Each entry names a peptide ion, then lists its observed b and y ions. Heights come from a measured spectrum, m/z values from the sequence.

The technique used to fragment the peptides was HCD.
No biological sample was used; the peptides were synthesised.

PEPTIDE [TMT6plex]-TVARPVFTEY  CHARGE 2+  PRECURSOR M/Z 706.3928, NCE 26
182.081 12 y1
331.218 16 b1
412.171 5 y3
427.276 8 b6(2+)
430.286 9 b2
500.811 7 b7(2+)
501.323 8 b3
551.335 17 b8(2+)
615.856 100 b9(2+)
657.424 14 b4
755.361 12 y6
982.499 11 y8
1000.614 8 b7
1081.568 22 y9
1101.662 8 b8
1230.704 7 b9

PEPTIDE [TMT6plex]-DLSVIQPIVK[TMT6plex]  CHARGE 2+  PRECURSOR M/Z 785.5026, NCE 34
345.197 34 b1
376.276 50 y1
458.281 22 b2
475.344 31 y2
545.313 43 b3
588.428 5 y3
644.382 59 b4
685.481 100 y4
757.466 54 b5
813.540 20 y5
885.524 60 b6
926.624 22 y6
982.577 2 b7
1025.692 7 y7
1095.661 7 b8
1112.724 9 y8
1194.729 6 b9
1225.808 5 y9

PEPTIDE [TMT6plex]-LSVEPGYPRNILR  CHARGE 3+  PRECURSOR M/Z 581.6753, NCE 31
175.119 23 y1
343.254 6 b1
384.746 4 y6(2+)
430.286 4 b2
515.330 2 y4
529.355 10 b3
543.314 100 y9(2+)
614.848 2 b9(2+)
658.397 55 b4
671.869 4 b10(2+)
700.886 12 y12(2+)
728.411 9 b11(2+)
784.954 22 b12(2+)
812.472 12 b6
975.535 4 b7
1085.621 1 y9

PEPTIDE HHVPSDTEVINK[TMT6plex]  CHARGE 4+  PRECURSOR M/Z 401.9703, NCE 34
275.125 26 b2
279.643 3 b5(2+)
302.205 2 y3(2+)
337.156 9 b6(2+)
374.194 41 b3
376.276 53 y1
387.680 14 b7(2+)
452.201 7 b8(2+)
490.319 100 y2
558.278 2 b5
603.403 10 y3
673.305 10 b6
774.353 7 b7
903.396 23 b8

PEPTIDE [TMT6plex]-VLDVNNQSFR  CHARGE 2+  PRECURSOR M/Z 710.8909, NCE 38
175.119 62 y1
322.187 11 y2
329.239 89 b1
409.219 11 y3
442.323 27 b2
537.278 5 y4
557.350 100 b3
651.321 5 y5
656.418 22 b4
765.364 8 y6
770.461 19 b5
864.432 51 y7
884.504 8 b6
979.459 14 y8
1012.562 5 b7
1092.543 24 y9

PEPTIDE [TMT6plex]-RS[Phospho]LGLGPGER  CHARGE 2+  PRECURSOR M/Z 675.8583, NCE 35
175.119 100 y1
304.162 4 y2
386.271 51 b1
458.236 20 y4
515.257 26 y5
685.363 20 y7
798.447 28 y8
836.459 5 b5
893.481 5 b6
965.445 3 y9
1176.598 3 b9

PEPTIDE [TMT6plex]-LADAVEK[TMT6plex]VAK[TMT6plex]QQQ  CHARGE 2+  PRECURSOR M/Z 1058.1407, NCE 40
147.076 2 y1
343.254 42 b1
414.291 20 b2
529.318 100 b3
593.366 10 b7(2+)
600.355 38 b4
642.900 8 b8(2+)
644.411 5 y7(2+)
678.419 3 b9(2+)
699.424 24 b5
760.451 14 y4
793.985 7 y10(2+)
828.466 19 b6
831.489 20 y5
857.048 11 b10(2+)
887.017 3 y12(2+)
921.077 10 b11(2+)
930.557 10 y6
985.106 5 b12(2+)
1185.724 26 b7
1284.793 12 b8
1287.815 4 y7
1355.830 10 b9
1416.858 4 y8
1515.926 4 y9